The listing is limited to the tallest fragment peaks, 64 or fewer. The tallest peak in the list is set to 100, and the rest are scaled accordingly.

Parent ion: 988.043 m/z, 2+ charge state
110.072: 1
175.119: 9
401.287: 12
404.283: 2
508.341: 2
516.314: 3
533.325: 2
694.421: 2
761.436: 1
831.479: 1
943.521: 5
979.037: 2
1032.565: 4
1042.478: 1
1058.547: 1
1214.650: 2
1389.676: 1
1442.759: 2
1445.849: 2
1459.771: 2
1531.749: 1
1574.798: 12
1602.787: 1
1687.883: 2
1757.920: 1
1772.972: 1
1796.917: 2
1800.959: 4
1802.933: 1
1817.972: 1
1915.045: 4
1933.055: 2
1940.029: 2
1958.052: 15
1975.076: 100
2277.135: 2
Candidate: (tmtpro)-VEVERDNLAEDILR (99%)
Backbone bonds with an ion: 9 of 13; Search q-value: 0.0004; Species: Python bivittatus
Peak assignments: 175.119 = y1, 401.287 = y3, 404.283 = b1, 516.314 = y4, 533.325 = b2, 761.436 = b4, 943.521 = y8, 979.037 = parent-H2O++, 1032.565 = b6, 1058.547 = y9, 1214.650 = y10, 1442.759 = y12, 1459.771 = b10, 1574.798 = b11, 1687.883 = b12, 1772.972 = a13, 1800.959 = b13, 1975.076 = parent

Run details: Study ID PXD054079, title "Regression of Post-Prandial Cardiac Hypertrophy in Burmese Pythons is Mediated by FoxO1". Sample: Python bivittatus. The sample: material: heart ventricle tissue; mixed: pooled feeding timepoints (TMT multiplex). Proteolysis: trypsin. Tandem mass spectra were obtained on Q Exactive HF-X. The peak lists were processed by MaxQuant, which moves fragments of known charge to their 1+ m/z.